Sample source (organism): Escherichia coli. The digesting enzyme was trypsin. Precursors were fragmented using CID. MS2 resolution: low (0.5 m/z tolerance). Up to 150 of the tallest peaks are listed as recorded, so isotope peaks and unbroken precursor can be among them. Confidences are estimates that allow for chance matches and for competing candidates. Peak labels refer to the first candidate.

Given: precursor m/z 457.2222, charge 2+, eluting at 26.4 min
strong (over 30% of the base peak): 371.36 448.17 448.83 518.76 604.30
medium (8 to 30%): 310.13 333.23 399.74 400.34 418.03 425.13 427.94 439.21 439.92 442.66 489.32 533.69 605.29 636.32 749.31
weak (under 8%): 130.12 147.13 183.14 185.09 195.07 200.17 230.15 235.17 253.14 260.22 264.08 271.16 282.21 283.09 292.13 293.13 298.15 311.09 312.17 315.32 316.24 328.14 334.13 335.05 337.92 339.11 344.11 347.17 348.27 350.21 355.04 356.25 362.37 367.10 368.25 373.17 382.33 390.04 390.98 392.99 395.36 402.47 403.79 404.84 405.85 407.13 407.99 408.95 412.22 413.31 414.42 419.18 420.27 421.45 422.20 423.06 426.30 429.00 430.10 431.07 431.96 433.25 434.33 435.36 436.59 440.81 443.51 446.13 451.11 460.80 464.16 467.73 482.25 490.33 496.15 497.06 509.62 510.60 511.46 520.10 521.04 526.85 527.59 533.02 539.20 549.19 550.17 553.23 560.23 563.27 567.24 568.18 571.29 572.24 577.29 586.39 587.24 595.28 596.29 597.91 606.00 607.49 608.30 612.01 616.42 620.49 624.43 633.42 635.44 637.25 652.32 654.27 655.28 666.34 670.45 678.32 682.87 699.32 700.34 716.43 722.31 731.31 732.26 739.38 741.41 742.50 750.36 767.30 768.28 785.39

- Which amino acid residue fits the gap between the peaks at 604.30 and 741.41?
  Gap 137.11: histidine (H), residue mass 137.06.

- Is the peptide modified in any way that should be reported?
  Nope.

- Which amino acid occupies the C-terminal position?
  K, that is, lysine.

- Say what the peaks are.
  y1	147.13
y2	260.22
y3	347.17
y5	489.32
y6	604.30
y7	741.41
y7++	371.36
y8++	399.74
b3	310.13
b4	425.13
b5	496.15
b6	567.24
b7	654.27
b8	767.30
b3-H2O	292.13
b4-H2O	407.13
b7-H2O	636.32
b8-H2O	749.31
p-H2O++	448.17
b4 iso1	426.30
y5 iso1	490.33
b5 iso1	497.06
b6 iso1	568.18
y6 iso1	605.29
b7-H2O iso1	637.25
b7 iso1	655.28
y7 iso1	742.50
b8-H2O iso1	750.36
b8 iso1	768.28

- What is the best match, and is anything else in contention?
  1. DGHDAASIK: very strong, 99%

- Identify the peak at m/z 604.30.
  m/z 604.30 is labelled y6, which refers to the last 6 residues (DAASIK), charge 1+.